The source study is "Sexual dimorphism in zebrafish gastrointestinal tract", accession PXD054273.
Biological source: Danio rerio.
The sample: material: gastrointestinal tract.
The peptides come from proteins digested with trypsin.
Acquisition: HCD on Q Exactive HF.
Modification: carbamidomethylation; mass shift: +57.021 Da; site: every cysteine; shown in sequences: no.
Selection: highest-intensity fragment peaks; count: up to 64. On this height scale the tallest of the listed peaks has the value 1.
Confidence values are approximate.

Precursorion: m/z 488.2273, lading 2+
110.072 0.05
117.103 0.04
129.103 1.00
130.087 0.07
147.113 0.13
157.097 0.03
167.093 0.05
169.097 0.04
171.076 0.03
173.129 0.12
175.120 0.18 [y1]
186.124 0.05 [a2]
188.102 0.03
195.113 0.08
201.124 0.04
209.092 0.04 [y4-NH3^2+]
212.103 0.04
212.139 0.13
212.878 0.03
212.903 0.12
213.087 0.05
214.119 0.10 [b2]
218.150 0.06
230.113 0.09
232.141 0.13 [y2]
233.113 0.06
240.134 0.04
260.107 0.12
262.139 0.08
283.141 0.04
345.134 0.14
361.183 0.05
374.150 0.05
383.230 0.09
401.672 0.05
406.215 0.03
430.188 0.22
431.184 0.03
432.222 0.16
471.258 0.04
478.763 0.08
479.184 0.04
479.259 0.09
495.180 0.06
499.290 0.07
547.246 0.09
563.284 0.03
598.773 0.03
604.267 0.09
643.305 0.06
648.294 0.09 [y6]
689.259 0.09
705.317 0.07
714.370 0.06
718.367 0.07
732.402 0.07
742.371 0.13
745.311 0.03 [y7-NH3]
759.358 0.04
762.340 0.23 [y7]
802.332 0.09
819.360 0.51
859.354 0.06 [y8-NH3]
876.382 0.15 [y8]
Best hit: VNNVDDSGR (prob. 0.99)
Modified residues: none
Bond coverage: 5 of 8
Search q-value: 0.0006
Source protein: Uncharacterized protein wipf3 isoform X1 (wipf3, A0AB32TA14)
Position in protein: 85-93
Measured neutral mass: 974.440 Da